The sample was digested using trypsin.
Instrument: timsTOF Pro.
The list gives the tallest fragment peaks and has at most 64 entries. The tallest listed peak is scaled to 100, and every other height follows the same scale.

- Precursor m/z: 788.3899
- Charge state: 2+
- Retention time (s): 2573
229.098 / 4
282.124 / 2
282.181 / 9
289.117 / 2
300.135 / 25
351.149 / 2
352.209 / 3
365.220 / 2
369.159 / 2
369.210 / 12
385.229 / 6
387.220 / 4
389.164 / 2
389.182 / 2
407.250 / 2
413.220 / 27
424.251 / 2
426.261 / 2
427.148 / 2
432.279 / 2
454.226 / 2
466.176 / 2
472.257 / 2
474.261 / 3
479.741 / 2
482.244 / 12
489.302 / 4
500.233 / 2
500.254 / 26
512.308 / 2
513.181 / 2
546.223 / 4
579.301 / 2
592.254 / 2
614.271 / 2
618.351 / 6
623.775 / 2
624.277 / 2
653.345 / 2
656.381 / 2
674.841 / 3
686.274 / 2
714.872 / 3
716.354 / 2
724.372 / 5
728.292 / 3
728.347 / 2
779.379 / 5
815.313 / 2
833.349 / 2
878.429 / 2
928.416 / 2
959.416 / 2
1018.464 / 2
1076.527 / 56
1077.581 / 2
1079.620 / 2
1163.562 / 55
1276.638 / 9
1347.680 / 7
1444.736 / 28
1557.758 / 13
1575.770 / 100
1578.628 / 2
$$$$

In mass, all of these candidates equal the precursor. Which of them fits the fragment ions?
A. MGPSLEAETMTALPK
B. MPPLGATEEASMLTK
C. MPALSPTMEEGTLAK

Select C (MPALSPTMEEGTLAK). Series b and y, matched ions: 1 for A, 3 for B and 13 for C.

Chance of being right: 99%
Peaks accounted for: b2 (229.098) | b3-18 (282.124) | int. PAL (282.181) | b3 (300.135) | int. PALS (369.210) | a4 (385.229) | b4 (413.220) | y4 (432.279) | a5 (472.257) | b5-18 (482.244) | y5 (489.302) | b5 (500.254) | b6-18 (579.301) | y6 (618.351) | precursor-18^2 (779.379) | y8 (878.429) | y10 (1076.527) | y11 (1163.562) | y12 (1276.638) | y13 (1347.680) | y14 (1444.736) | precursor (1575.770)